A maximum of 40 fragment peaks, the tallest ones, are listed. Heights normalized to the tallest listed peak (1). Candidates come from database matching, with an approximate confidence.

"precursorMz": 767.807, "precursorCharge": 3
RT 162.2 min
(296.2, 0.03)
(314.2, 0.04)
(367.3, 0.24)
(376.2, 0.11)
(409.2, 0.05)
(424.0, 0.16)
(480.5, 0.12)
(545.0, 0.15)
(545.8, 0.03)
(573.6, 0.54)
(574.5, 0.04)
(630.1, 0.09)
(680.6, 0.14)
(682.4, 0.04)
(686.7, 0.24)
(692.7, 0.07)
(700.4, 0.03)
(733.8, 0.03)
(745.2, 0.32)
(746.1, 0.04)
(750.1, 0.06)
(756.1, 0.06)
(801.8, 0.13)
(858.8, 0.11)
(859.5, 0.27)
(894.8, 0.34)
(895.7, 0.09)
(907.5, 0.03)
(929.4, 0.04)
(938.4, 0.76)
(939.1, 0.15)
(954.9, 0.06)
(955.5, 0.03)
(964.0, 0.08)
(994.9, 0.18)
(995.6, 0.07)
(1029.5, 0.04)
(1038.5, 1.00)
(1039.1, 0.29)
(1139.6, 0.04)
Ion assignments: 376.2 (y1 +K[TMT6plex]); 367.3 (y2++ +K[TMT6plex]); 424.0 (y3++ +L); 480.5 (y4++ +I); 545.0 (y5++ +E); 630.1 (y7++ +IG); 680.6 (y8++ +T); 745.2 (y9++ +E); 801.8 (y10++ +I); 859.5 (y11++ +D); 894.8 (y12++ +A); 938.4 (y13++ +S); 994.9 (y14++ +I); 1038.5 (y15++ +S); 692.7 (y15+++); 314.2 (b3 +ILS); 700.4 (b7); 296.2 (b3-H2O); 409.2 (b4-H2O); 682.4 (b7-H2O)
Proposed sequence: ILSISADIETIGEILK[TMT6plex]K[TMT6plex] (99%)
Mods: a TMT 6/10/11-plex tag on K16 and a TMT 6/10/11-plex tag on K17
Formula: C99[13C]8H187N21[15N]2O31
Calculated mass: 2300.3972 Da
Matched intensity: 67%
Cleavages seen: 14 of 16
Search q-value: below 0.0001
Protein: Heterogeneous nuclear ribonucleoprotein K (HNRNPK, P61978)
Observed mass: 2300.399 Da
Stretches of unproven order: I11-G12

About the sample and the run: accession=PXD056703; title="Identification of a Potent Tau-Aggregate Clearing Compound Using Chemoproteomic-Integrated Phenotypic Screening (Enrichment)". Source species: Homo sapiens. Sample details: strain: SH-SY5Y; material: cell lysate; extract: streptavidin enrichment of probe-labelled proteins. The proteins had been digested by trypsin. Peptides were fragmented with CID and the spectra were recorded on Orbitrap Fusion Lumos. MS2 resolution: low (0.5 m/z tolerance).